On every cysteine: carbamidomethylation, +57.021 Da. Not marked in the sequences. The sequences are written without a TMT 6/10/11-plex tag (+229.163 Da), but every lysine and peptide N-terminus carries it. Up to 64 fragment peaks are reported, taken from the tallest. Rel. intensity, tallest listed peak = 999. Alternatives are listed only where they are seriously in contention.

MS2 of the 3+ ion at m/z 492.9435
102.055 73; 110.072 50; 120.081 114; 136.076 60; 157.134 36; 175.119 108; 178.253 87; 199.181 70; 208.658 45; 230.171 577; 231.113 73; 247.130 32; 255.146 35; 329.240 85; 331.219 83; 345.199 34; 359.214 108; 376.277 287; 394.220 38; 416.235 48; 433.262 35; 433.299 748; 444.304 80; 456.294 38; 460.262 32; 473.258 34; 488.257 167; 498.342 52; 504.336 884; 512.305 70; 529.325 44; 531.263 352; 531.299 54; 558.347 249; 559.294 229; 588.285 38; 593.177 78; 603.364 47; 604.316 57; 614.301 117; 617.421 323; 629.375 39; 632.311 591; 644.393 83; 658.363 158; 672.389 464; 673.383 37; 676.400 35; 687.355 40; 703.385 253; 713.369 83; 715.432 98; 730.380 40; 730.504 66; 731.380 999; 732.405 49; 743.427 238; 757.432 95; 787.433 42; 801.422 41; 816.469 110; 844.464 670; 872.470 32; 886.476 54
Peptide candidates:
* EEALEFH[Oxidation]K [0.75]
Peaks accounted for:
102.055 73 = imm E; 110.072 50 = imm H; 120.081 114 = imm F; 136.076 60 = ?; 157.134 36 = ?; 175.119 108 = ?; 178.253 87 = ?; 199.181 70 = ?; 208.658 45 = ?; 230.171 577 = intact tag; 231.113 73 = ?; 247.130 32 = ?; 255.146 35 = ?; 329.240 85 = ?; 331.219 83 = a1; 345.199 34 = ?; 359.214 108 = b1; 376.277 287 = y1; 394.220 38 = y4-H2O++; 416.235 48 = ?; 433.262 35 = ?; 433.299 748 = ?; 444.304 80 = ?; 456.294 38 = ?; 460.262 32 = a2; 473.258 34 = ?; 488.257 167 = b2; 498.342 52 = ?; 504.336 884 = ?; 512.305 70 = y2-NH3; 529.325 44 = ?; 531.263 352 = ?; 531.299 54 = a3; 558.347 249 = ?; 559.294 229 = b3; 588.285 38 = ?; 593.177 78 = ?; 603.364 47 = ?; 604.316 57 = ?; 614.301 117 = ?; 617.421 323 = ?; 629.375 39 = ?; 632.311 591 = ?; 644.393 83 = ?; 658.363 158 = ?; 672.389 464 = ?; 673.383 37 = ?; 676.400 35 = y3; 687.355 40 = ?; 703.385 253 = ?; 713.369 83 = ?; 715.432 98 = ?; 730.380 40 = ?; 730.504 66 = ?; 731.380 999 = ?; 732.405 49 = ?; 743.427 238 = ?; 757.432 95 = ?; 787.433 42 = y4-H2O; 801.422 41 = b5; 816.469 110 = ?; 844.464 670 = ?; 872.470 32 = ?; 886.476 54 = ?

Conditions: Sample origin: Desulfitobacterium hafniense DCB-2. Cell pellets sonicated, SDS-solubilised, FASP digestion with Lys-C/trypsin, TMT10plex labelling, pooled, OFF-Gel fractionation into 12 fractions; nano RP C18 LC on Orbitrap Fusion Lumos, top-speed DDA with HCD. Sample details: strain: DCB-2; material: cells; extract: OFF-Gel peptide fraction; fraction: 01. The protease used was trypsin. Acquisition: HCD on Orbitrap Fusion Lumos.